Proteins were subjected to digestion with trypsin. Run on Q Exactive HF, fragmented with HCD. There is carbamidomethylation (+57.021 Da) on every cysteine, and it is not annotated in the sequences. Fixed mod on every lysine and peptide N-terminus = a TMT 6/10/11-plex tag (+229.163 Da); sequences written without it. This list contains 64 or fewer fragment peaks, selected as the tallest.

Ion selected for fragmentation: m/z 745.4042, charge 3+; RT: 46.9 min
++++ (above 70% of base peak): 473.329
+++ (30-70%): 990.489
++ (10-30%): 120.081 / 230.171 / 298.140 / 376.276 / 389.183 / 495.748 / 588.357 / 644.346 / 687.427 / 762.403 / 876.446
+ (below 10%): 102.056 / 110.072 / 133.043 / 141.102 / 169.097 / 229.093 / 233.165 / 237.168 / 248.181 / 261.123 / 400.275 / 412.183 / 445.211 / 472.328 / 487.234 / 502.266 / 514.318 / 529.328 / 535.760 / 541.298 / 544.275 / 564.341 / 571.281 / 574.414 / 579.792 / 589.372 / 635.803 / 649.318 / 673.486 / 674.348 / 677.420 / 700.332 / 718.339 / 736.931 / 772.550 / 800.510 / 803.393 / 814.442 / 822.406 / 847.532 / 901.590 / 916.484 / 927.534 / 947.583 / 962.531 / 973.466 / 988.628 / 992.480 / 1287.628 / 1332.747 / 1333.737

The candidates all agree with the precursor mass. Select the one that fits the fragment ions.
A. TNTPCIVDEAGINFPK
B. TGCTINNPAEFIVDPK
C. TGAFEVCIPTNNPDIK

B fits best.

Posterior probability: 99%
Ions assigned: [(102.056, "E immonium"), (120.081, "F immonium"), (133.043, "C(cam) immonium"), (141.102, "int(PA-28)"), (169.097, "int(PA)"), (229.093, "int(NN)"), (230.171, "cleaved tag"), (237.168, "y2^2"), (298.140, "int(PAE)"), (376.276, "y1"), (412.183, "int(NPAE)"), (445.211, "int(PAEF)"), (473.329, "y2"), (588.357, "y3"), (649.318, "b4"), (687.427, "y4"), (762.403, "b5"), (800.510, "y5"), (876.446, "b6"), (947.583, "y6"), (973.466, "b7-17"), (990.489, "b7"), (1287.628, "b10")]
Likely interfering peptide: GLEDGLLGMK, charge 2, m/z 745.94; its peaks: b2 400.275, y3 564.341, b4 644.346, y4 677.420, y6 847.532, b7 927.534